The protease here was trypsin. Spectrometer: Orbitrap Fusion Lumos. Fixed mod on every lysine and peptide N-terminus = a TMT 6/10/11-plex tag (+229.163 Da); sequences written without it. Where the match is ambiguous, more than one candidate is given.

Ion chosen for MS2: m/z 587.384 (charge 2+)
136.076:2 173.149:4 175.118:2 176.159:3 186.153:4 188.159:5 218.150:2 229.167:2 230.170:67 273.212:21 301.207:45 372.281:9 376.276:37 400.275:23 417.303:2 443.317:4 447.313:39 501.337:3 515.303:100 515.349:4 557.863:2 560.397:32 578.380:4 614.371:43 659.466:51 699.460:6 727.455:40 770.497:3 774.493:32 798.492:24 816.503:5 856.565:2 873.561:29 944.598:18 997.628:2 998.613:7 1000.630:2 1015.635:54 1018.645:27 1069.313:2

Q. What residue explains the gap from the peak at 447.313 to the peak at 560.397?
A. Delta = 113.084; match: leucine or isoleucine (L/I) (residue mass 113.084).

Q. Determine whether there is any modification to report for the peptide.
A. No, none.

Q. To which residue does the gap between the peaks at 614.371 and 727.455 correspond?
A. Gap of 113.084 observed, consistent with residue mass 113.084 for leucine or isoleucine (L/I).

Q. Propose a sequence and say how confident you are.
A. AVDVLAK (99%)

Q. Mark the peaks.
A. 376.276 is y1, 447.313 is y2, 560.397 is y3, 659.466 is y4, 774.493 is y5, 873.561 is y6, 301.207 is b1, 400.275 is b2, 515.303 is b3, 614.371 is b4, 727.455 is b5, 798.492 is b6, 273.212 is a1, 372.281 is a2, 699.460 is a5, 770.497 is a6, 578.380 is precursor-H2O++, 230.170 is tag ion

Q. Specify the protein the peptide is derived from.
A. Monofunctional C1-tetrahydrofolate synthase, mitochondrial (MTHFD1L, A0A8C0SRB2), residues 377 to 383.

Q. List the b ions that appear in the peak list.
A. b1, b2, b3, b4, b5 and b6.

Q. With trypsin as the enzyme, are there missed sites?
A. Zero missed sites.

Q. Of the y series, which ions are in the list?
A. y1, y2, y3, y4, y5 and y6.